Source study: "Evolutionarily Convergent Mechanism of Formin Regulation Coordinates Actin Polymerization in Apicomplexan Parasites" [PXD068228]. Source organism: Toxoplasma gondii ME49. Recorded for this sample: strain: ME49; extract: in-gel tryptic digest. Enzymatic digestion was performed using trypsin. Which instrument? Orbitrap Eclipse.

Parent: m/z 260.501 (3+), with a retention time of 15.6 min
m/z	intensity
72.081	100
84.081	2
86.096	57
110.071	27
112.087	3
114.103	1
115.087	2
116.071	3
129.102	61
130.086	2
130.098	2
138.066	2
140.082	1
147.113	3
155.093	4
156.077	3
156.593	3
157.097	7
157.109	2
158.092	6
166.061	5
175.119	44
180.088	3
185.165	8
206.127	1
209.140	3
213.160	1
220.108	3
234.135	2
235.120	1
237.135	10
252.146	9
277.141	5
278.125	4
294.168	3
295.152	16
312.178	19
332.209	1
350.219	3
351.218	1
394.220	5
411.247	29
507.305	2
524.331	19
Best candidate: VGVIVHR
Confidence: confident, 99%
Alternatives: -
Formula: C35H62N12O8 | Explained intensity: 88% | Bonds covered: 5 of 6 | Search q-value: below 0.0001 | Protein: Ribosomal protein RPS4 (RPS4, A0A125YYJ1) | Protein positions: 241-247 | Measured neutral mass: 778.481 Da
Labelled peaks: 72.081: immonium V; 86.096: immonium L/I; 110.071: immonium H; 112.087: immonium R-NH3; 129.102: a2; 156.593: y2^2; 157.097: b2; 157.109: y1-H2O; 158.092: y1-NH3; 175.119: y1; 185.165: int(VI-CO); 206.127: y3^2; 209.140: int(VH-CO); 213.160: int(VI); 237.135: int(VH); 294.168: y2-H2O; 295.152: y2-NH3; 312.178: y2; 350.219: int(IVH); 394.220: y3-NH3; 411.247: y3; 507.305: y4-NH3; 524.331: y4